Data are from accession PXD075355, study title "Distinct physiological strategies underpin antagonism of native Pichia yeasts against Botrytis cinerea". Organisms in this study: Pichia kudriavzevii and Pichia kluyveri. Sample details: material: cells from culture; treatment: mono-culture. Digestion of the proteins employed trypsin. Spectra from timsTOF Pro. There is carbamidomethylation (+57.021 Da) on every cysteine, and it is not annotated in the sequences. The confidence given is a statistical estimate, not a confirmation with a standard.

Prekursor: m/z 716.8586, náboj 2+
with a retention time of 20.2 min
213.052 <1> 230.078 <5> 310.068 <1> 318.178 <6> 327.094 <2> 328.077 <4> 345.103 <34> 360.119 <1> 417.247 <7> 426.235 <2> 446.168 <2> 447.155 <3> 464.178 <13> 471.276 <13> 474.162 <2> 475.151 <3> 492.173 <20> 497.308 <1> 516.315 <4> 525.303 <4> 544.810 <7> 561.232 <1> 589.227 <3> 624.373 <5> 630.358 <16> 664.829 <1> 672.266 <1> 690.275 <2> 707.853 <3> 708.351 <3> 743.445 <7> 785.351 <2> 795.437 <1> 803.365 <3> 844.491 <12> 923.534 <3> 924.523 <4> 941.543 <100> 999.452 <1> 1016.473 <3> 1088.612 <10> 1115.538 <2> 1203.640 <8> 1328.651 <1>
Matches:
1) NDDFPTINVVGNK (99%)
PTMs: none
Elemental formula: C62H97N17O22
Calculated monoisotopic mass: 1431.6994 Da
Precursor mass error: +2.3 ppm
Share of listed intensity explained: 96%
Bonds covered: 9 of 12
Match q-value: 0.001
Measured neutral mass: 1431.703 Da
Termini: one end was not made by the enzyme
Fragment annotation:
213.052,b2-NH3
230.078,b2
318.178,y3
327.094,b3-H2O
328.077,b3-NH3
345.103,b3
417.247,y4
426.235,internal PTIN
464.178,a4
471.276,y9²⁺
474.162,b4-H2O
475.151,b4-NH3
492.173,b4
516.315,y5
525.303,internal PTINV
544.810,y10²⁺
561.232,a5
589.227,b5
624.373,internal PTINVV
630.358,y6
672.266,b6-H2O
690.275,b6
707.853,precursor-H2O²⁺
708.351,precursor-NH3²⁺
743.445,y7
785.351,b7-H2O
803.365,b7
844.491,y8
923.534,y9-H2O
924.523,y9-NH3
941.543,y9
999.452,b9-NH3
1016.473,b9
1088.612,y10
1115.538,b10
1203.640,y11